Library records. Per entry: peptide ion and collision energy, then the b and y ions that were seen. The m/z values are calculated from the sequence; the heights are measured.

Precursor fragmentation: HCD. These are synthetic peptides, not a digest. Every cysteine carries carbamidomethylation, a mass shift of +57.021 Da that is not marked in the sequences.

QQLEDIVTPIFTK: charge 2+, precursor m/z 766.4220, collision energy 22
147.1128,5% (y1);248.1605,14% (y2);257.1244,36% (b2);370.2085,13% (b3);395.2289,19% (y3);
499.2511,8% (b4);508.3130,2% (y4);581.8214,2% (y10^2);605.3657,73% (y5);614.2780,5% (b5);
638.3634,8% (y11^2);702.3926,3% (y12^2);706.4134,91% (y6);727.3621,11% (b6);805.4818,100% (y7);
826.4305,8% (b7);918.5659,31% (y8);927.4782,7% (b8);1033.5928,48% (y9);1137.6150,2% (b10);
1162.6354,36% (y10);1275.7195,37% (y11);1284.6835,2% (b11);1385.7311,1% (b12);1403.7781,1% (y12)

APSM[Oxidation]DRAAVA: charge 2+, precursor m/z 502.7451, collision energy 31
169.0972,28% (b2);189.1234,23% (y2);373.1685,77% (b7^2);408.6871,58% (b8^2);467.2266,100% (y9^2);
602.3256,25% (y6);745.3298,22% (b7);749.3610,24% (y7);816.3669,57% (b8);836.3931,67% (y8)

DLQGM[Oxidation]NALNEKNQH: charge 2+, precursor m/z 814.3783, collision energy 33
156.0768,100% (y1);229.1183,20% (b2);398.1783,19% (y3);414.1983,20% (b4);526.2732,23% (y4);
636.2935,10% (y11^2);655.3158,22% (y5);700.3228,10% (y12^2);746.3138,14% (b7);769.3588,33% (y6);
882.4428,16% (y7);953.4799,12% (y8);1067.5228,13% (y9);1271.5797,15% (y11)

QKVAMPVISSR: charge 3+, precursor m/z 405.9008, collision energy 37
175.0951,1% (y3^2);175.1190,32% (y1);257.1608,2% (b2);262.1510,6% (y2);329.6978,1% (y6^2);
349.1830,49% (y3);356.2292,3% (b3);427.2664,2% (b4);462.2671,100% (y4);558.3068,8% (b5);
561.3355,28% (y5);658.3882,25% (y6)

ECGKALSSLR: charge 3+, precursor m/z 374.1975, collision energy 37
175.1190,60% (y1);188.1212,1% (y3^2);288.2030,19% (y2);290.0805,2% (b2);375.2350,42% (y3);
387.7452,1% (y7^2);416.2560,1% (y8^2);417.1947,4% (b8^2);462.2671,100% (y4);496.2713,1% (y9^2);
546.2341,2% (b5);575.3511,23% (y5);646.3882,41% (y6);774.4832,2% (y7);831.5047,2% (y8)

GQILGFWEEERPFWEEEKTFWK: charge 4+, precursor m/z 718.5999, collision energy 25
147.1128,3% (y1);186.0873,100% (b2);299.1714,49% (b3);333.1921,1% (y2);355.2052,1% (y5^2);
412.2554,9% (b4);419.7265,1% (y6^2);469.2769,1% (b5);480.2605,1% (y3);484.2478,1% (y7^2);
548.7691,1% (y8^2);581.3082,1% (y4);604.6299,1% (y13^3);616.3453,1% (b6);641.8088,1% (y9^2);
647.6441,1% (y14^3);673.3304,1% (b11^2);690.6583,2% (y15^3);709.4032,2% (y5);715.3430,1% (y10^2);
752.6848,15% (y16^3);763.8694,2% (y11^2);764.3638,2% (b18^3);801.7075,12% (y17^3);820.7147,77% (y18^3);
838.4457,1% (y6);841.9199,2% (y12^2);858.4094,65% (y19^3);896.1041,34% (y20^3);906.4412,2% (y13^2);
967.4883,1% (y7);970.9625,4% (y14^2);1035.4838,7% (y15^2);1096.5310,1% (y8);1128.5234,7% (y16^2);
1202.0576,1% (y17^2);1230.5684,8% (y18^2);1282.6102,1% (y9);1287.1105,1% (y19^2)

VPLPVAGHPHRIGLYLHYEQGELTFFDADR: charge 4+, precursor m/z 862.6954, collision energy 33
175.1190,36% (y1);197.1284,100% (b2);290.1459,3% (y2);310.2125,21% (b3);361.1830,36% (y3);
407.2653,4% (b4);476.2100,12% (y4);620.0248,3% (b17^3);623.2784,18% (y5);760.0797,3% (b20^3);
770.3468,26% (y6);804.4621,3% (b15^2);861.0041,7% (b16^2);864.3867,8% (y14^2);871.3945,32% (y7);
893.1101,4% (y22^3);929.5336,7% (b17^2);957.8036,7% (y24^3);981.4826,14% (y25^3);984.4785,21% (y8);
1014.5054,11% (y26^3);1046.8563,63% (y27^3);1084.5510,12% (y28^3);1113.5211,9% (y9);1170.5426,25% (y10);
1298.6012,18% (y11);1339.1615,13% (y22^2);1427.6438,18% (y12);1590.7070,12% (y13)

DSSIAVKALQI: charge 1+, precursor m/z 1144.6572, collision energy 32
203.0663,2% (b2);260.1605,4% (y2);290.0983,10% (b3);373.2445,3% (y3);403.1823,31% (b4);
444.2816,2% (y4);474.2195,100% (b5);572.3766,52% (y5);573.2878,38% (b6);671.4450,13% (y6);
701.3828,9% (b7);742.4822,9% (y7);772.4199,96% (b8);855.5662,1% (y8);885.5040,37% (b9);
1013.5626,11% (b10)

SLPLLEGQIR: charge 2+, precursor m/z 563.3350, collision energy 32
175.1190,5% (y1);201.1234,9% (b2);288.2030,2% (y2);298.1761,5% (b3);358.2085,1% (y6^2);
411.2602,2% (b4);414.7505,1% (y7^2);416.2616,2% (y3);463.2769,100% (y8^2);473.2831,24% (y4);
519.8190,1% (y9^2);524.3442,1% (b5);602.3256,41% (y5);715.4097,85% (y6);828.4938,28% (y7);
838.4669,1% (b8);925.5466,44% (y8)

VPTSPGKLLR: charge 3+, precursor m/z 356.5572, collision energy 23
175.1190,1% (y1);197.1284,2% (b2);201.1472,1% (y3^2);265.1947,1% (y4^2);288.2030,2% (y2);
342.2318,9% (y6^2);385.7478,7% (y7^2);401.2871,3% (y3);436.2716,16% (y8^2);484.7980,100% (y9^2);
529.3820,1% (y4);586.4035,1% (y5);683.4563,8% (y6);770.4883,6% (y7);871.5359,2% (y8)